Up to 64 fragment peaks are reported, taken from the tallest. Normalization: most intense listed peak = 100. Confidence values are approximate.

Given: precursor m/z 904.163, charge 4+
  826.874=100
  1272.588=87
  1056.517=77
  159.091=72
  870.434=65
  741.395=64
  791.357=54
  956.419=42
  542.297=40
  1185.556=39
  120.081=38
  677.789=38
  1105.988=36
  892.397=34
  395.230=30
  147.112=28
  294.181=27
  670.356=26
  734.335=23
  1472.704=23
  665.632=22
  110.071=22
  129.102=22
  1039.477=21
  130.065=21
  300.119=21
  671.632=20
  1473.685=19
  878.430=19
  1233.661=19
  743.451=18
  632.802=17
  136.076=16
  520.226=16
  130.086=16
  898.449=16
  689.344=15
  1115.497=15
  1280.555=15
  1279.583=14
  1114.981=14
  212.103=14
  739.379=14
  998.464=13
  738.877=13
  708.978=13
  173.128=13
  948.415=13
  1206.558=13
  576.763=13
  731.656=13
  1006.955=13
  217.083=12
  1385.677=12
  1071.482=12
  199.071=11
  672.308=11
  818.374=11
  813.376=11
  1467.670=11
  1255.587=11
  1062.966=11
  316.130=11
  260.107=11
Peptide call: DALKDEHDDLSDLNAMQTESLSEWEAQFTFK (high)
Modifications: none; Elemental formula: C156H233N39O58S; Matched intensity: 74%; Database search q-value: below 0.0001; Protein: Membrane-associated progesterone receptor component 1 (pgrmc1, A0A2U9B874); Location: 122-152; Species: Scophthalmus maximus
Ions assigned: 110.071 immonium H, 120.081 immonium F, 129.102 y(1)-H2O, 130.086 y(1)-NH3, 147.112 y(1), 159.091 immonium W, 199.071 int(ES-H2O), 217.083 int(ES), 260.107 int(MQ), 294.181 y(2), 316.130 int(EW), 395.230 y(3), 520.226 b(9) 2+, 542.297 y(4), 576.763 b(10) 2+, 670.356 y(5), 671.632 b(18) 3+, 677.789 b(12) 2+, 734.335 b(13) 2+, 741.395 y(6), 791.357 b(14) 2+, 826.874 b(15) 2+, 870.434 y(7), 892.397 b(16) 2+, 956.419 b(17) 2+, 1006.955 b(18) 2+, 1039.477 y(8)-NH3, 1056.517 y(8), 1062.966 b(19)-NH3 2+, 1071.482 b(19) 2+, 1105.988 b(20)-H2O 2+, 1114.981 b(20) 2+, 1185.556 y(9), 1272.588 y(10), 1385.677 y(11), 1467.670 b(13), 1472.704 y(12)

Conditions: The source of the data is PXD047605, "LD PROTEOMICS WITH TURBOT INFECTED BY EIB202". Species: Scophthalmus maximus. Sample conditions: material: liver lipid droplets; time: 48 hours post-injection; treatment: PBS injection (control). Enzyme: trypsin. Fragmentation: HCD; instrument: Q Exactive HF.